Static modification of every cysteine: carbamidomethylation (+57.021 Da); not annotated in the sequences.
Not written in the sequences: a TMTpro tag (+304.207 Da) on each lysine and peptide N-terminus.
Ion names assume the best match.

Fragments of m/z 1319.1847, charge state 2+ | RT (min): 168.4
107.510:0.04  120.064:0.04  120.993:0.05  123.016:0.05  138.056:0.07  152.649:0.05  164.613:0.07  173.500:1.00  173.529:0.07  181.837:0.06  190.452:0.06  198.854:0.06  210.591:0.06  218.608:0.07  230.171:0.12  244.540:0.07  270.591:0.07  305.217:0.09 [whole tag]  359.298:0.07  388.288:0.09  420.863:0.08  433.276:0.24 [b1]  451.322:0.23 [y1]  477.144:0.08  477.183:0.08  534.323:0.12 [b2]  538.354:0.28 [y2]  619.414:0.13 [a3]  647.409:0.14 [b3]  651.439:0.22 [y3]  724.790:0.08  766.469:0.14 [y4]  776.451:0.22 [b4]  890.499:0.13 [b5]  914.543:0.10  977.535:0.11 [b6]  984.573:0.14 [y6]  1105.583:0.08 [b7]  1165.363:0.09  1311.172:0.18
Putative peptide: QTIENSQGAYQEAFDISK
Confidence in the match: 0.99
PTMs: only the fixed ones; Mass error: -1.2 ppm; Bonds covered: 12 of 17; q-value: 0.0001; Protein match: 14-3-3 protein theta (Ywhaq, P68254); Position in protein: 140-157; Protein's organism: Mus musculus; Observed mass: 2636.355 Da; Order not fixed by the main ion series: G8-E12, A13-F14

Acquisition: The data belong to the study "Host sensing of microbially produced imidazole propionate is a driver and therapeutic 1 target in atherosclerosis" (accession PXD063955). The sample was taken from Mus musculus. Enzyme used for proteolysis: trypsin. Acquired on Orbitrap Fusion with HCD.